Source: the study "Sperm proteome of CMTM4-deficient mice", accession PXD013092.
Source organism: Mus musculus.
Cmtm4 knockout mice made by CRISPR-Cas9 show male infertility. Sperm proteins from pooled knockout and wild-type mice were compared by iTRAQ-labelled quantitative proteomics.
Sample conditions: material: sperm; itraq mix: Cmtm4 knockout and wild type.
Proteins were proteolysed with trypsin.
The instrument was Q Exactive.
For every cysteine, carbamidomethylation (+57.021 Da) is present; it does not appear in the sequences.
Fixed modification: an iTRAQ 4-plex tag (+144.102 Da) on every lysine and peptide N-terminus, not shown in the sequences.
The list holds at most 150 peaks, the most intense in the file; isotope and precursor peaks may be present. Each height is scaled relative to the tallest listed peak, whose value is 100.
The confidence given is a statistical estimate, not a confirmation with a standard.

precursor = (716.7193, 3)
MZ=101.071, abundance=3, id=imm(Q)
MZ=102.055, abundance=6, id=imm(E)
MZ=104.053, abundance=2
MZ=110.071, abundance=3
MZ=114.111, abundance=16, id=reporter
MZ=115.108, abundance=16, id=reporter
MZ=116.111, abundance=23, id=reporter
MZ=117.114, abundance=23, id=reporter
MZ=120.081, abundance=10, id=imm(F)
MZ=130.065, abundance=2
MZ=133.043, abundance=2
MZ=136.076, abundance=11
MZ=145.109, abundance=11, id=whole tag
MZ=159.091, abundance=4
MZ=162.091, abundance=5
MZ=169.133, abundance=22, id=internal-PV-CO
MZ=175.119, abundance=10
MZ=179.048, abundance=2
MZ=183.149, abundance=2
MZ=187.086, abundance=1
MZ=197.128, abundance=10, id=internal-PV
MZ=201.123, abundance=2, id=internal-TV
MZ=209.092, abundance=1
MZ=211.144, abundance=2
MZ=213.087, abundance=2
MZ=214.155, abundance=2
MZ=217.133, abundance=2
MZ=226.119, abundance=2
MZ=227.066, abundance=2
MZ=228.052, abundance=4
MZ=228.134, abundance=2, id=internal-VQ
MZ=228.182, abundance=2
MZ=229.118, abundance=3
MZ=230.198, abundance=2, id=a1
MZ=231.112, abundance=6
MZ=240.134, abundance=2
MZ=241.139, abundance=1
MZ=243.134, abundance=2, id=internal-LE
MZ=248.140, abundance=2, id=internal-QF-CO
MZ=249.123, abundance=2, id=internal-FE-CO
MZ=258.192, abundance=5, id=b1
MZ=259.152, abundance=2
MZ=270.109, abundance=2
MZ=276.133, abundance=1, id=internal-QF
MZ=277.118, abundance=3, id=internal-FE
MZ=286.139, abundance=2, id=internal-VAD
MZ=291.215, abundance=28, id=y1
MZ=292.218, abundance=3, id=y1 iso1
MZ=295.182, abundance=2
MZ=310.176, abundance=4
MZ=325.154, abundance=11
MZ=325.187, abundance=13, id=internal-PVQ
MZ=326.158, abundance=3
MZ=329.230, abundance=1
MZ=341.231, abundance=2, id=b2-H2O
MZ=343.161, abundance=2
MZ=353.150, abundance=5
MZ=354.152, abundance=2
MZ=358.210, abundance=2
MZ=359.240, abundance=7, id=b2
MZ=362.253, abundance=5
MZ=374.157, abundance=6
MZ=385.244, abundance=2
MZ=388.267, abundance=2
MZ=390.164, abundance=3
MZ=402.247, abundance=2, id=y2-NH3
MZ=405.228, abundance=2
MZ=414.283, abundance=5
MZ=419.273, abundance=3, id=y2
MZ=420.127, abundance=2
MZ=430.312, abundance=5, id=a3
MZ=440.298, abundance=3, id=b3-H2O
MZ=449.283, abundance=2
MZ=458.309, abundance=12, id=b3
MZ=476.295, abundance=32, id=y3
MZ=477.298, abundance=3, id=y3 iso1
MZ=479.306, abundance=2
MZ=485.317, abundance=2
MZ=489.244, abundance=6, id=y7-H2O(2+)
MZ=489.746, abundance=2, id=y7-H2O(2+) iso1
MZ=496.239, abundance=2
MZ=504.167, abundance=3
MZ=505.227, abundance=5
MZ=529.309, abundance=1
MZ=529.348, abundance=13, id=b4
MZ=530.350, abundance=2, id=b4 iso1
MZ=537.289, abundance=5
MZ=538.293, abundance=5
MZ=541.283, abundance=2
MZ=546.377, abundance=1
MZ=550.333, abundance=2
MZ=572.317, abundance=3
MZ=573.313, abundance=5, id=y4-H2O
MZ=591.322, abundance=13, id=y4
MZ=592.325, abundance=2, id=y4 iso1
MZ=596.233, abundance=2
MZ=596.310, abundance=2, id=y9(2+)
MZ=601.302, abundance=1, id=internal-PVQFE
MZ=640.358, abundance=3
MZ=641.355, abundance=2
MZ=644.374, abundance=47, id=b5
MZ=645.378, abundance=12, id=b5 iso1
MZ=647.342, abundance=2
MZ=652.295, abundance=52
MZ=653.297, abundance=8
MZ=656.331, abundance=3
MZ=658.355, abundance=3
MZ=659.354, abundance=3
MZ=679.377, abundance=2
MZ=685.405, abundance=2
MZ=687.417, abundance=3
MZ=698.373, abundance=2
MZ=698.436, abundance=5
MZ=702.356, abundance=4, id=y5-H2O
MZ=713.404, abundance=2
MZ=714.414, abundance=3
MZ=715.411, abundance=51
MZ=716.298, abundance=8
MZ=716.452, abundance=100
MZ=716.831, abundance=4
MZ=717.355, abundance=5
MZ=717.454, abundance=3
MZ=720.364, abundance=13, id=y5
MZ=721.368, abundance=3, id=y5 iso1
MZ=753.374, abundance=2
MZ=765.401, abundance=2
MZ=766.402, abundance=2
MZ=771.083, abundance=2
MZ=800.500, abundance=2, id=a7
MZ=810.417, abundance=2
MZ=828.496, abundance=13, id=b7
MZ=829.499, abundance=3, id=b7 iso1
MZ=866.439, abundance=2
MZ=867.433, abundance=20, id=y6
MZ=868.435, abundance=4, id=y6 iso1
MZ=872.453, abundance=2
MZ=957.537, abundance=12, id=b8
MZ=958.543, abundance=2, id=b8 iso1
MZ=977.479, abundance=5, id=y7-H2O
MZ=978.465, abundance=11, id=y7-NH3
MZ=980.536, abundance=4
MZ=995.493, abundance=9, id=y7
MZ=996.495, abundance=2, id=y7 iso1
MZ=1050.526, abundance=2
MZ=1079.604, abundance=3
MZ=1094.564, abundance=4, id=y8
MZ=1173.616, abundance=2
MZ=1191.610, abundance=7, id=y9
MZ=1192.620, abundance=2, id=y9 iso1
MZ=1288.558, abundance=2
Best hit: LTVADALEPVQFEDGQK (very high)
Calculated monoisotopic mass: 2147.1354 Da
Error: +0.3 ppm
Matched intensity: 52%
Bonds covered: 15 of 16
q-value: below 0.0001
From protein: cAMP-dependent protein kinase type I-alpha regulatory subunit (Prkar1a, Q9DBC7)
Location: 265-281
Taxon: Mus musculus
Neutral mass: 2147.136 Da